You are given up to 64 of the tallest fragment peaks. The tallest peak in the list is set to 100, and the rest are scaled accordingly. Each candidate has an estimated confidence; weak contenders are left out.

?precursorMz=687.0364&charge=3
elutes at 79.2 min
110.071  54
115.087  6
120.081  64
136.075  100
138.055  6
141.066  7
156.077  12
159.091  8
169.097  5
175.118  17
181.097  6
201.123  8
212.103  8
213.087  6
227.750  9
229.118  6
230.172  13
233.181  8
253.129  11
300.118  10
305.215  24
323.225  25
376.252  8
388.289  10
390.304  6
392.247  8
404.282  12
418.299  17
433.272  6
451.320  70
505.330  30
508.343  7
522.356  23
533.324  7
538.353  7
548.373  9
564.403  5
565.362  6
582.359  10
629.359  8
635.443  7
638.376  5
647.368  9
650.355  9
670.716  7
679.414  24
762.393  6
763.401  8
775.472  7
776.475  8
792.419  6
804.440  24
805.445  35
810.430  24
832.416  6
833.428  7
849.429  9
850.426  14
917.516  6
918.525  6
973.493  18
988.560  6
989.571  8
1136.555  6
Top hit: [TMTpro]-GPTSYYYMLPMK[TMTpro]
Posterior probability: 0.99
Runners-up: n/a
PTMs: a TMTpro tag on the N-terminus and a TMTpro tag on K12
Chemical formula: C84[13C]14H149N15[15N]4O24S2
Precursor mass error: +2.8 ppm
Intensity explained: 34%
Bond coverage: 8 of 11
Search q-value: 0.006
Organism: Homo sapiens
Precursor neutral mass: 2058.087 Da
Stretches of unproven order: P2-S4, M8-L9
Assigned peaks:
110.071  54 unassigned
115.087  6 unassigned
120.081  64 unassigned
136.075  100 imm. Y
138.055  6 unassigned
141.066  7 unassigned
156.077  12 unassigned
159.091  8 unassigned
169.097  5 unassigned
175.118  17 unassigned
181.097  6 unassigned
201.123  8 unassigned
212.103  8 unassigned
213.087  6 unassigned
227.750  9 unassigned
229.118  6 unassigned
230.172  13 unassigned
233.181  8 unassigned
253.129  11 unassigned
300.118  10 unassigned
305.215  24 cleaved tag
323.225  25 unassigned
376.252  8 unassigned
388.289  10 unassigned
390.304  6 unassigned
392.247  8 unassigned
404.282  12 unassigned
418.299  17 unassigned
433.272  6 unassigned
451.320  70 y1
505.330  30 unassigned
508.343  7 unassigned
522.356  23 unassigned
533.324  7 unassigned
538.353  7 unassigned
548.373  9 unassigned
564.403  5 unassigned
565.362  6 unassigned
582.359  10 y2
629.359  8 b4-H2O
635.443  7 unassigned
638.376  5 unassigned
647.368  9 b4
650.355  9 unassigned
670.716  7 unassigned
679.414  24 y3
762.393  6 unassigned
763.401  8 unassigned
775.472  7 y4-NH3
776.475  8 unassigned
792.419  6 b5-H2O
804.440  24 unassigned
805.445  35 unassigned
810.430  24 b5
832.416  6 unassigned
833.428  7 unassigned
849.429  9 y11++
850.426  14 unassigned
917.516  6 unassigned
918.525  6 unassigned
973.493  18 b6
988.560  6 unassigned
989.571  8 unassigned
1136.555  6 b7

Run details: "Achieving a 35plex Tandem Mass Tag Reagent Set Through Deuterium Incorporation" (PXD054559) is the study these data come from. The sample is from Homo sapiens. Experimental condition: material: cells. The sample was digested using trypsin. Fragmentation was carried out by HCD.